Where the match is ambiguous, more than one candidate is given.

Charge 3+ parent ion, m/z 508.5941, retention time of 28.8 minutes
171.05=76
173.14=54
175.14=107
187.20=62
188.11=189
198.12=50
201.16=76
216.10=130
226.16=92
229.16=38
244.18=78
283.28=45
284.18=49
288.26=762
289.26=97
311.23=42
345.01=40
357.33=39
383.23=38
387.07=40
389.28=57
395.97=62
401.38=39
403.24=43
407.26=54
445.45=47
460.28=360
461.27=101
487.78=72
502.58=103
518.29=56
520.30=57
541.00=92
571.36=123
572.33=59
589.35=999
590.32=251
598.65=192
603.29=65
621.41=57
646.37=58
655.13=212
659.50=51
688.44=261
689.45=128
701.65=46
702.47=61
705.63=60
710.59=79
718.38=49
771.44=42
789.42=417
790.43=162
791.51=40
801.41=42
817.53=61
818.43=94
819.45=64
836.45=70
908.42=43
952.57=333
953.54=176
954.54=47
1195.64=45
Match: NTIDKYTVEGDLR
Chance of being right: 99%
Modifications: none
Formula: C65H106N18O24
Monoisotopic mass: 1522.7627 Da
Precursor error: -1.5 ppm
Residues whose order the peaks leave open: none
Fragment ions:
175.14: y1
188.11: a2
198.12: b2-18
216.10: b2
288.26: y2
311.23: b3-18
403.24: y3
460.28: y4
461.27: y4 M+1
502.58: precursor-18(3+)
541.00: y9(2+)
571.36: y5-18
589.35: y5
590.32: y5 M+1
598.65: y10(2+)
655.13: y11(2+)
688.44: y6
689.45: y6 M+1
705.63: y12(2+)
718.38: b6-17
771.44: y7-18
789.42: y7
790.43: y7 M+1
818.43: b7-18
836.45: b7
952.57: y8
953.54: y8 M+1
1195.64: y10

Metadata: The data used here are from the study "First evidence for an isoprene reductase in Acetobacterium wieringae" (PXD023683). Sample conditions: organism: enrichment culture (Acetobacterium wieringae and Comamonas sp.); material: cells; medium: H2/bicarbonate minimal medium; treatment: isoprene; time: 10 days. Digestion protease: trypsin. The mass spectrometer used was Orbitrap Fusion Lumos, with HCD as the fragmentation method. MS2 resolution: low (0.5 m/z tolerance).